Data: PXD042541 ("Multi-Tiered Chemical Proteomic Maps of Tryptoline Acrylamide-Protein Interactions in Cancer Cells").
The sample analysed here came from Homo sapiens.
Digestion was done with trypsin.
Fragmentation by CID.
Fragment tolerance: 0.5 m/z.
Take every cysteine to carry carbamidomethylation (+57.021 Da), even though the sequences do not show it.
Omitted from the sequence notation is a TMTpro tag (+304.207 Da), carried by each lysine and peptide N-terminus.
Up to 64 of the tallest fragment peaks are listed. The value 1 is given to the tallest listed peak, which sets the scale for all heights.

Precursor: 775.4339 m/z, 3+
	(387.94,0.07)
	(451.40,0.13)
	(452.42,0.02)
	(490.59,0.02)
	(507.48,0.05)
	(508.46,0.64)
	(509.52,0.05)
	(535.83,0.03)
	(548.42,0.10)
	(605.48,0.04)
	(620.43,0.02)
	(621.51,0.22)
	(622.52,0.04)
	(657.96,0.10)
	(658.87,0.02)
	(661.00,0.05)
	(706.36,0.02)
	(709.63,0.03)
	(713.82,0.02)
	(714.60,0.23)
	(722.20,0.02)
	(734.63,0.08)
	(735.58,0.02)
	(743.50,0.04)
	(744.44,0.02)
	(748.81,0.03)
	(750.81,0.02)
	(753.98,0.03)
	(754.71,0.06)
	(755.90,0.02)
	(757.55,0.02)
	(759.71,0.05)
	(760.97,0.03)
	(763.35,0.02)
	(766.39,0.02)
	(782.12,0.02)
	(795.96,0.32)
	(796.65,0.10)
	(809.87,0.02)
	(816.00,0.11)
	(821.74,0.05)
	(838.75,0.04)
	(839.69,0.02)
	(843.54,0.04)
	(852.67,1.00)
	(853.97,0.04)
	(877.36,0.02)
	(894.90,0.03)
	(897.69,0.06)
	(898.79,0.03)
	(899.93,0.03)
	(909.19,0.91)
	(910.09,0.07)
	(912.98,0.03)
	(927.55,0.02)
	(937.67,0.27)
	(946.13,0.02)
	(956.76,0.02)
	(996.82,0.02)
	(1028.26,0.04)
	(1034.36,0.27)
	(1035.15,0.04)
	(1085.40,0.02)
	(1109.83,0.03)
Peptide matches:
* HLNQGTDEDIYLLGK, 99%
Modifications: only the fixed ones | Elemental formula: C91[13C]14H168N22[15N]4O32 | Taxon: Homo sapiens | Order taken from the database: H1-D7, E8-D9
Explained peaks: [(451.40, "y(1)"), (508.46, "y(2)"), (621.51, "y(3)"), (734.63, "y(4)"), (897.69, "y(5)"), (535.83, "b(7)++"), (657.96, "b(9)++"), (714.60, "b(10)++"), (795.96, "b(11)++"), (852.67, "b(12)++"), (909.19, "b(13)++"), (937.67, "b(14)++ or b(6)-H2O"), (452.42, "y(1) isotope"), (509.52, "y(2) isotope"), (622.52, "y(3) isotope"), (735.58, "y(4) isotope"), (898.79, "y(5) isotope")]